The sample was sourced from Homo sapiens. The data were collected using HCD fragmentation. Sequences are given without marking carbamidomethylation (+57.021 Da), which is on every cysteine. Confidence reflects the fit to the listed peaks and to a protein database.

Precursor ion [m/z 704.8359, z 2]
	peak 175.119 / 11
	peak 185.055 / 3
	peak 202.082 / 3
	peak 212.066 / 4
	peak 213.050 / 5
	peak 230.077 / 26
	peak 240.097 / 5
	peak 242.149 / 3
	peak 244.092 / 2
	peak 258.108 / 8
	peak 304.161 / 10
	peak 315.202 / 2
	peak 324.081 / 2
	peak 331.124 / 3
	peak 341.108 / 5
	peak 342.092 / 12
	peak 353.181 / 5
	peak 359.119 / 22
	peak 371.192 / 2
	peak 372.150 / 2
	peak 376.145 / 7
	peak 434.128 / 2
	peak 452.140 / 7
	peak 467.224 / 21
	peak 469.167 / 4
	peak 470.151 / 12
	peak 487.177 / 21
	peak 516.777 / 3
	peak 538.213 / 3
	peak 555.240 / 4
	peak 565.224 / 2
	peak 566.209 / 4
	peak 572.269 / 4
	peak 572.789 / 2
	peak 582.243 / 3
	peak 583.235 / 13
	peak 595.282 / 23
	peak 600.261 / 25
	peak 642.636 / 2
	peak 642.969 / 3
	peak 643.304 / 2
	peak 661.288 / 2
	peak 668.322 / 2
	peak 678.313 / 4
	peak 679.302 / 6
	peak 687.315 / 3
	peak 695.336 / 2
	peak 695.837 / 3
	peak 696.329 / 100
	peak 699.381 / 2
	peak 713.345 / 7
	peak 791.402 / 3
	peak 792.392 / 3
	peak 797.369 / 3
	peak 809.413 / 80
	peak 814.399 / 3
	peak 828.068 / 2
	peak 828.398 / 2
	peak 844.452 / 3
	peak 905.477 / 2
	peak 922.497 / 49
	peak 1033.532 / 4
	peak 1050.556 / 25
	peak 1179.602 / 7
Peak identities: 175.119 = y1 +R | 304.161 = y2 +E | 467.224 = y3 +Y | 595.282 = y4 +Q | 696.329 = y5 +T | 809.413 = y6 +L | 922.497 = y7 +L | 1050.556 = y8 +Q | 1179.602 = y9 +E | 230.077 = b2 +DN | 359.119 = b3 +E | 487.177 = b4 +Q | 600.261 = b5 +L | 713.345 = b6 +L | 814.399 = b7 +T | 678.313 = y5-H2O | 679.302 = y5-NH3 | 791.402 = y6-H2O | 792.392 = y6-NH3 | 905.477 = y7-NH3 | 1033.532 = y8-NH3 | 516.777 = y8-H2O++ | 212.066 = b2-H2O | 213.050 = b2-NH3 | 341.108 = b3-H2O | 342.092 = b3-NH3 | 469.167 = b4-H2O | 470.151 = b4-NH3 | 583.235 = b5-NH3 | 695.336 = b6-H2O | 797.369 = b7-NH3 | 202.082 = a2 | 331.124 = a3 | 572.269 = a5 | 695.837 = precursor-H2O++ | 240.097 = EQ-H2O internal | 242.149 = QL internal | 244.092 = NE internal | 258.108 = EQ internal | 353.181 = EQL-H2O internal | 371.192 = EQL internal | 372.150 = NEQ internal
Top hit: DNEQLLTQYER (0.50); alternatively DNEQLITQYER (0.50)
The I/L forms fit the peaks equally well.